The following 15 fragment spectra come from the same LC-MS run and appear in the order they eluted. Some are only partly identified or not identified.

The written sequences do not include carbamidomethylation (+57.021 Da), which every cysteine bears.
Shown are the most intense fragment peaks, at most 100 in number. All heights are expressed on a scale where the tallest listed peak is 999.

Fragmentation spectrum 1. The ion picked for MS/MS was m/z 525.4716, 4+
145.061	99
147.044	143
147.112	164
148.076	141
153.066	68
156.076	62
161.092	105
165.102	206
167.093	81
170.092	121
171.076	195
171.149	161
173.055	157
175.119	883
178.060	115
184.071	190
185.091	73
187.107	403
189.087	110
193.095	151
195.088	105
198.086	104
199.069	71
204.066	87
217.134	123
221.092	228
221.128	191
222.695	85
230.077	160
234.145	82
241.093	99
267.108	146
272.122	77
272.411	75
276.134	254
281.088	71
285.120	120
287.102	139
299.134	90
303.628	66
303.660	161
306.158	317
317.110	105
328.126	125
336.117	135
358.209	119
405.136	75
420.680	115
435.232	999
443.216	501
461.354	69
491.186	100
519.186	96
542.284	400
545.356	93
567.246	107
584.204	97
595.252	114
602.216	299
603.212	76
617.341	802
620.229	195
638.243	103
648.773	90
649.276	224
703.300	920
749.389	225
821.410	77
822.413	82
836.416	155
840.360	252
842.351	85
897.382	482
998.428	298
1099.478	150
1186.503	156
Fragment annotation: none made
Sequence: no reliable match

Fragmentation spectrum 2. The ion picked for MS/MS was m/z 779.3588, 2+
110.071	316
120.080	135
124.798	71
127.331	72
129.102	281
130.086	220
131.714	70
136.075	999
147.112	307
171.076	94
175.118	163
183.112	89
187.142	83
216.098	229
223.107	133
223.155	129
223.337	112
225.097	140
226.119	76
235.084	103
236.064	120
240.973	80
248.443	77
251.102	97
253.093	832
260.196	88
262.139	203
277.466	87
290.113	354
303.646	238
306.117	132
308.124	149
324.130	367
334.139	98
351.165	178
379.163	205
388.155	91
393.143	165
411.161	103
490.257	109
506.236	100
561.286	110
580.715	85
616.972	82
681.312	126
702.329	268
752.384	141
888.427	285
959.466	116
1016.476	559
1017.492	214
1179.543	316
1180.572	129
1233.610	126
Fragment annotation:
147.11  y1+ +K
260.20  y2+ +L
702.33  y6+
888.43  y8+ +SV
959.47  y9+ +A
1016.48  y10+ +G
1179.54  y11+ +Y
251.10  b2+ +YS
308.12  b3+ +G
379.16  b4+ +A
129.10  y1-H2O+
130.09  y1-NH3+
290.11  b3-H2O+
223.11  a2+
351.17  a4+
216.10  int SGA
136.08  immonium Y
Sequence: YSGAYGASVSD(-18.01)EELK
Assignment confidence: 60%
Not ruled out: YSGAYGASVS(-18.01)DEELK [10%]; YSGAYGASVSDE(-18.01)ELK [5%]; YSGAYGASVSDEE(-18.01)LK [5%]

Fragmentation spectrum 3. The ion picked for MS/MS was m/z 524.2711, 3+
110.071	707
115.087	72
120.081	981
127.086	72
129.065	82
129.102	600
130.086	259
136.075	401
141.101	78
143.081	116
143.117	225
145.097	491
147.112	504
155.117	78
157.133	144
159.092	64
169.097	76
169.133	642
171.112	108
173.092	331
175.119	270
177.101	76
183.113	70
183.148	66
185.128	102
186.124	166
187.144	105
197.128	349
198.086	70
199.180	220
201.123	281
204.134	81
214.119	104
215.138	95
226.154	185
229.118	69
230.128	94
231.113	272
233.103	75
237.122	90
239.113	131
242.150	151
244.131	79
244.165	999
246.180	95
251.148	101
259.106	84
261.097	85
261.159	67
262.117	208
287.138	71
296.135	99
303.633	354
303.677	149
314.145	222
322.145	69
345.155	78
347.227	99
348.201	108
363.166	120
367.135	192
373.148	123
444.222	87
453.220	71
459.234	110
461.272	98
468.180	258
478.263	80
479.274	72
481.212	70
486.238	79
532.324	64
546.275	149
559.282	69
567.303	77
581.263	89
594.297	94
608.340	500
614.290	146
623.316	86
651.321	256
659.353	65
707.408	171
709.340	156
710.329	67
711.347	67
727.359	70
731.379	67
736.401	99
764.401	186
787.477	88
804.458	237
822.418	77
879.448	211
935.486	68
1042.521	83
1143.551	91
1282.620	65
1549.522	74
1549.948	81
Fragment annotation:
175.12  y1+ +R
230.13  y3++ +FH
546.28  y4+ +S
709.34  y5+ +Y
822.42  y6+ +L
879.45  y7+ +G
1042.52  y8+ +Y
1143.55  y9+ +T
173.09  b2+ +TA
244.13  b3+ +A
731.38  b8-H2O+
145.10  a2+
214.12  int AAA
110.07  immonium H
120.08  immonium F
136.08  immonium Y
Sequence: TAAALTYGLYSFHR
Assignment confidence: 98%
Elemental formula: C73H107N19O20; Precursor mass error: -1.6 ppm; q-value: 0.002

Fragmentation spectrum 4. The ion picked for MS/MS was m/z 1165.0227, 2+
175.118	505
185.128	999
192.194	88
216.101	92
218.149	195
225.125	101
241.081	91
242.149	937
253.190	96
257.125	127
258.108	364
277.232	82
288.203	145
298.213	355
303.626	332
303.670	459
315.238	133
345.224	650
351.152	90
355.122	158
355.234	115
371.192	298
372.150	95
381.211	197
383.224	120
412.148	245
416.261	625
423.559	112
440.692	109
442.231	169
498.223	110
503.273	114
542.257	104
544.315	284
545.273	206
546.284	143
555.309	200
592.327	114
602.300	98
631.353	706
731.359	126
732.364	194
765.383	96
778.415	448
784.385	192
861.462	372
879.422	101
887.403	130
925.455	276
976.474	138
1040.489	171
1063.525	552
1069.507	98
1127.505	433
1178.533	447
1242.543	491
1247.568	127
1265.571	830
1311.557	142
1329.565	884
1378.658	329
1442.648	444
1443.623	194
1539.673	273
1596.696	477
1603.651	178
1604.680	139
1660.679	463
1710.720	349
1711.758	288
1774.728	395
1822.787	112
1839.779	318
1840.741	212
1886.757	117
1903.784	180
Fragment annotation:
175.12  y1+ +R
288.20  y2+ +L
345.22  y3+ +G
416.26  y4+ +A
544.32  y5+ +Q
631.35  y6+ +S
778.42  y7+ +F
925.46  y8+ +M(+15.99)
1040.49  y9+ +D
1127.51  y10+ +S
1242.54  y11+ +D
1329.57  y12+ +S
1442.65  y13+ +L
1774.73  y16+ +N(+0.98)GC
1903.78  y17+ +E
185.13  b2+ +AI
298.21  b3+ +L
555.31  b5+ +QE
887.40  b8+ +N(+0.98)GC
1178.53  y11-CH4SO+
1265.57  y12-CH4SO+
1311.56  y12-H2O+
1378.66  y13-CH4SO+
1839.78  y17-CH4SO+
1886.76  y17-NH3+
1069.51  b10-H2O+
242.15  int LQ
257.13  int QAG
258.11  int QE
355.23  int ILQ
371.19  int LQE
Sequence: AILQEN(+0.98)GCLSDSDM(+15.99)FSQAGLR
Assignment confidence: 70%
Not ruled out: other [30%]

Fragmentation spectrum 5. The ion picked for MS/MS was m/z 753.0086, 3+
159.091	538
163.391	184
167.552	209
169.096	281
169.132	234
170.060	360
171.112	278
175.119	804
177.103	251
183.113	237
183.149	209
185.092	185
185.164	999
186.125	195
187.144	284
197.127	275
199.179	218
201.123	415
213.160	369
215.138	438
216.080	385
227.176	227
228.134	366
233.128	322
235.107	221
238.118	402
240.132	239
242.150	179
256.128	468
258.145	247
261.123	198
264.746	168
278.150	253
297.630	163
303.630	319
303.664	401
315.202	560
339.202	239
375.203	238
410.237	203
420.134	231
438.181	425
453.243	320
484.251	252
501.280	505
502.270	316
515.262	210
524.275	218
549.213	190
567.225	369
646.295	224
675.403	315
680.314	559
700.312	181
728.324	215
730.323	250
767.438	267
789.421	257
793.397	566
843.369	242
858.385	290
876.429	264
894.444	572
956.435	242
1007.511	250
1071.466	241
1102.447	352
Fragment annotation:
278.15  y2+ +MK
438.18  y3+ +C
567.23  y4+ +E
680.31  y5+ +L
793.40  y6+ +L
894.44  y7+ +T
1007.51  y8+ +L
730.32  b6+
858.39  b7+ +Q
1102.45  b9+ +ED
261.12  y2-NH3+
549.21  y4-H2O+
876.43  y7-H2O+
159.09  immonium W
Sequence: GQDRWSQEDM(+15.99)LTLLECMK selected as M+1
Assignment confidence: 99%
Elemental formula: C93H150N26O33S3; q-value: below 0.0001

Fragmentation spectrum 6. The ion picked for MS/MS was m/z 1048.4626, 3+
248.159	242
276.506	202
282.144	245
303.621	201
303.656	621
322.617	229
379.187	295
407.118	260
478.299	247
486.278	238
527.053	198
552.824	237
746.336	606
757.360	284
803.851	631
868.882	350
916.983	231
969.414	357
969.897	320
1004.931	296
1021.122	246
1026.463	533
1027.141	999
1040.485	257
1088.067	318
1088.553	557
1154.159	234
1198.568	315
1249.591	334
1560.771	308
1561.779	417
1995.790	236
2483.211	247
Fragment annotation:
248.16  y2+ +TK
757.36  b6+
379.19  b6++
746.34  b12++
803.85  b13++ +D
969.41  b16++ +EMA
1004.93  b17++ +A
1026.46  parent-CH4SO+++
Sequence: RRAEEDLTFEEDDEMAAVM(+15.99)GFSGFGSTK selected as M+2
Assignment confidence: 60%
Not ruled out: other [40%]

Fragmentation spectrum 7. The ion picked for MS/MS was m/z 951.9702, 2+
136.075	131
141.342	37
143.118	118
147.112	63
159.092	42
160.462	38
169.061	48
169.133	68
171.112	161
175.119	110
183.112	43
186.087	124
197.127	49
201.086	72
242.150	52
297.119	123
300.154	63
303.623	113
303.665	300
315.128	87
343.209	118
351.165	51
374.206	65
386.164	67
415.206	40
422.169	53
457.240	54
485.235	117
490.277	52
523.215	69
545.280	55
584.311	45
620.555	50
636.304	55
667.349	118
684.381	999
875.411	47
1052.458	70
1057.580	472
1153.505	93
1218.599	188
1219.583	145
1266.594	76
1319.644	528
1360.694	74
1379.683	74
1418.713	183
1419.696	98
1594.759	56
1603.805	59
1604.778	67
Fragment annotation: none made
Sequence: unassigned

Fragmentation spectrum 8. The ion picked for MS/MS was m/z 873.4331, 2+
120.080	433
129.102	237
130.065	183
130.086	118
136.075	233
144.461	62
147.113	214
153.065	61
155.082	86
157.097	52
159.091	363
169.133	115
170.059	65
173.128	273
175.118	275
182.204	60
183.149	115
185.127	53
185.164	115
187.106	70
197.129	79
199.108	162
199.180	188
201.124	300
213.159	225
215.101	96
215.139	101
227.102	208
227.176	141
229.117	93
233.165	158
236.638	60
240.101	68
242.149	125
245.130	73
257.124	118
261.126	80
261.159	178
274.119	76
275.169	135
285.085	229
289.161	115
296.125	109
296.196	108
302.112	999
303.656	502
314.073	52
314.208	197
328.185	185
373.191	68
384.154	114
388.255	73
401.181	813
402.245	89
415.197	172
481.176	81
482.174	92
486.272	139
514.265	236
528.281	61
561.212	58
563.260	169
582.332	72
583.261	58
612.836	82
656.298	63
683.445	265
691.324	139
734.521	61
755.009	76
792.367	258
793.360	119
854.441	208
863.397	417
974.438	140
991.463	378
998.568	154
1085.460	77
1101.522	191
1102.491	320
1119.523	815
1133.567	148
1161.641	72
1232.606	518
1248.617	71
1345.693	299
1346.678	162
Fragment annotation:
175.12  y1+ +R
289.16  y2+ +N
402.25  y3+ +L
691.32  y5+ +Q(+0.98)C
792.37  y6+ +T
863.40  y7+ +A
991.46  y8+ +Q
1119.52  y9+ +Q
1232.61  y10+ +I
1345.69  y11+ +L
302.11  b2+ +WD
401.18  b3+ +V
514.27  b4+ +L
974.44  y8-NH3+
1101.52  y9-H2O+
1102.49  y9-NH3+
274.12  a2+
373.19  a3+
486.27  a4+
185.16  int VL-CO
187.11  int DV-CO
199.18  int LI-CO
213.16  int VL
215.10  int DV
227.18  int LI
242.15  int IQ
257.12  int QQ
328.19  int DVL
159.09  immonium W
Sequence: WDVLIQQATQ(+0.98)CLNR
Assignment confidence: 70%
Not ruled out: WDVLIQQATQCLN(+0.98)R [25%]

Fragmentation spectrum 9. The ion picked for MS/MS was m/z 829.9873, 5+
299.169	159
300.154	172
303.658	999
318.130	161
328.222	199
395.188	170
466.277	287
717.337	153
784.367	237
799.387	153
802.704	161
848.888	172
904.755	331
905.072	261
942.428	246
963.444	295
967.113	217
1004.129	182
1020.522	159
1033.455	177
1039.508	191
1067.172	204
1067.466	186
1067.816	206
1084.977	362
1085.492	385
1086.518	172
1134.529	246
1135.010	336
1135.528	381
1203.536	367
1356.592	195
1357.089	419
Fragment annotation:
466.28  y4+
784.37  y13++
848.89  y14++ +E
1084.98  y18++
1356.59  y23++
942.43  y24+++ +L
1004.13  y26+++ +NA
328.22  b3+ +TLL
299.17  int NAL
318.13  int SET
1357.09  y23++ iso1
Sequence: TLLSETETATSNALSGYHVEDLDEGSCNGWHFRPPPR selected as M+2
Assignment confidence: 85%
Not ruled out: other [15%]
Elemental formula: C178H267N51O62S; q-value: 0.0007

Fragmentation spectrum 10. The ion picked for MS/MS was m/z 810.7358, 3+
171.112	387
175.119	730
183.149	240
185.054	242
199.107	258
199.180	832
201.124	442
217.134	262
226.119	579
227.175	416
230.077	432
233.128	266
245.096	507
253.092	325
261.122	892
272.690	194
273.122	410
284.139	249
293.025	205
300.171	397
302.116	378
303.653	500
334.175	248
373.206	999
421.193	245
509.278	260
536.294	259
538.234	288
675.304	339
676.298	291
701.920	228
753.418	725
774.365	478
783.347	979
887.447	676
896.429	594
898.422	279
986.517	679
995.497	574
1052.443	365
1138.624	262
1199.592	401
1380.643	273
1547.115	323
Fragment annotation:
175.12  y1+ +R
783.35  y6+
896.43  y7+ +I
995.50  y8+ +V
1199.59  y10+ +GF
253.09  b2+ +DH
538.23  b4+ +WV
675.30  b5+ +H
774.37  b6+ +V
887.45  b7+ +L
986.52  b8+ +V
273.12  y2-NH3+
302.12  int PM(+15.99)G
Sequence: DHWVHVLVPM(+15.99)GFVIGCYLDR selected as M+1
Assignment confidence: 98%
Elemental formula: C112H165N29O28S2; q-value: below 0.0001

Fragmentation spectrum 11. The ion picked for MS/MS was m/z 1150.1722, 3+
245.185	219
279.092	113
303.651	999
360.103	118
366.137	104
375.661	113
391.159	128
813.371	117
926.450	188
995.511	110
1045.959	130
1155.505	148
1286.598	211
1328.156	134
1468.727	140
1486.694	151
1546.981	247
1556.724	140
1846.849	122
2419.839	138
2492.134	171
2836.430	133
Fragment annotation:
245.19  y2+ +LL
813.37  b8+
926.45  b9+ +L
1286.60  b12+ +SCL
1155.51  b11-H2O+
360.10  int EDD
Sequence: SSGEITHTLSCLSLSEAASM(+15.99)SGDDNLEDDYLL selected as M+2
Assignment confidence: 55%
Not ruled out: SSGEITHTLSCLSLSEAASM(+15.99)SGDDN(+0.98)LEDDYLL selected as M+1 [5%]; other [40%]

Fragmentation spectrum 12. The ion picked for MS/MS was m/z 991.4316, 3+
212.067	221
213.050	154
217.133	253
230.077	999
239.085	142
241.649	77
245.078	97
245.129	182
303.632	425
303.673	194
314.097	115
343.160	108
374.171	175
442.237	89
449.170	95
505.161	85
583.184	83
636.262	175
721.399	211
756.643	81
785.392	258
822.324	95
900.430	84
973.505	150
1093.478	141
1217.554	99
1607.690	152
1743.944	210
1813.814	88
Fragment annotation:
442.24  y4+
785.39  y7+ +PVM(+15.99)
900.43  y8+ +D
1607.69  y14+
230.08  b2+ +DN
343.16  b3+ +I
721.40  y7-CH4SO+
212.07  b2-H2O+
213.05  b2-NH3+
374.17  int PFE
636.26  int PFEFD
Sequence: DNIPFEFDADSLAFDMENDPVM(+15.99)GTHK selected as M+1
Assignment confidence: 55%
Not ruled out: other [45%]

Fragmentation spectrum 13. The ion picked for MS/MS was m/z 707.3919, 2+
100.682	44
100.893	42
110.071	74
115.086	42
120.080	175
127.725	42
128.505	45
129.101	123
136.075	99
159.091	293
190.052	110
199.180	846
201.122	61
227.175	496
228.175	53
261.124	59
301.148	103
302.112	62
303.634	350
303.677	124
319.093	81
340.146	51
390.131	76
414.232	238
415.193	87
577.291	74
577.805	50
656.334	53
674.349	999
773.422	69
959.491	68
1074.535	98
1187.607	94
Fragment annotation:
301.15  y3+ +N(-17.03)GK
414.23  y4+ +I
577.29  y5+ +Y
674.35  y6+ +P
773.42  y7+ +V
959.49  y8+ +W
1074.54  y9+ +D
1187.61  y10+ +L
227.18  b2+ +LI
129.10  y1-H2O+
199.18  a2+
261.12  int PY
302.11  int DW
415.19  int LDW
136.08  immonium Y
159.09  immonium W
Sequence: LILDWVPYIN(-17.03)GK
Assignment confidence: 75%
Not ruled out: other [25%]

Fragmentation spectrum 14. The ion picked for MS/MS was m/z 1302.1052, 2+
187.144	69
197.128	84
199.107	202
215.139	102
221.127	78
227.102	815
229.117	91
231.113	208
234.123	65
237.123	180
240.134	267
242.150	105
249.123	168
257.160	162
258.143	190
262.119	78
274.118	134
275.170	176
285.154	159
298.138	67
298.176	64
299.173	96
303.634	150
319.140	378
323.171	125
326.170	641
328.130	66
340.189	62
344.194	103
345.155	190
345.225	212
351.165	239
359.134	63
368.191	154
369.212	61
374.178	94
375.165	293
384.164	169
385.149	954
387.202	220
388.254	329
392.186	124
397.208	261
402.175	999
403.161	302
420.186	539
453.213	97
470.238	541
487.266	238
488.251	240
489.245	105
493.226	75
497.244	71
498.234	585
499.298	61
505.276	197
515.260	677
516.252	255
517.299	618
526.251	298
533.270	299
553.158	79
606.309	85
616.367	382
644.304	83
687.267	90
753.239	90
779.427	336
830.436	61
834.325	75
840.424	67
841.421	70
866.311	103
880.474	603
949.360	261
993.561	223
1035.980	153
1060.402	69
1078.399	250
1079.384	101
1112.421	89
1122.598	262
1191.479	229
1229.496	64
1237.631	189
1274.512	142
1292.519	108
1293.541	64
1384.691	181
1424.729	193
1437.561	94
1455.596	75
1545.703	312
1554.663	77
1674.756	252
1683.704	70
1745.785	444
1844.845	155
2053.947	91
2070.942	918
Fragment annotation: none made
Sequence: no confident match

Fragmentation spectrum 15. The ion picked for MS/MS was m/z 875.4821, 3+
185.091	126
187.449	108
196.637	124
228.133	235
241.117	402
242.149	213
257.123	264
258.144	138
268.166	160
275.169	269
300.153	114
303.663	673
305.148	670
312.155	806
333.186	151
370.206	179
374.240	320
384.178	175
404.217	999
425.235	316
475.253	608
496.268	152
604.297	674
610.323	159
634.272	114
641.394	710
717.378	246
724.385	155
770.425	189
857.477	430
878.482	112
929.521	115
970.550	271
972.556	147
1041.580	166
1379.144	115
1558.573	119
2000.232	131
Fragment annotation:
275.17  y2+ +QK
374.24  y3+ +V
641.39  y6+ +PAV
857.48  y8+ +SE
970.55  y9+ +L
1041.58  y10+ +A
305.15  b2+ +(+27.99)-IY
404.22  b3+ +V
475.25  b4+ +A
604.30  b5+ +E
717.38  b6+ +L
258.14  y2-NH3+
228.13  int VQ
242.15  int IQ
257.12  int QQ
268.17  int PAV
300.15  int VAE
370.21  int IQQ
Sequence: (+27.99)-IYVAELIQQLQQQALSEPAVVQK
Assignment confidence: 90%
Elemental formula: C118H194N30O37; Precursor mass error: +0.9 ppm; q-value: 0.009

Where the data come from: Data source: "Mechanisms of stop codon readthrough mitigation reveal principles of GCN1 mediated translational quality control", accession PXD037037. Species listed for the study: Caenorhabditis elegans and Homo sapiens. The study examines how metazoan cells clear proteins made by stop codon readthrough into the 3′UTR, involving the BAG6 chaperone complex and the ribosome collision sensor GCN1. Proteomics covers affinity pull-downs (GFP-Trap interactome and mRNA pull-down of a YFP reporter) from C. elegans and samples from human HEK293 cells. The protein sample was treated with trypsin for digestion. Spectra were recorded on Q Exactive HF using HCD fragmentation.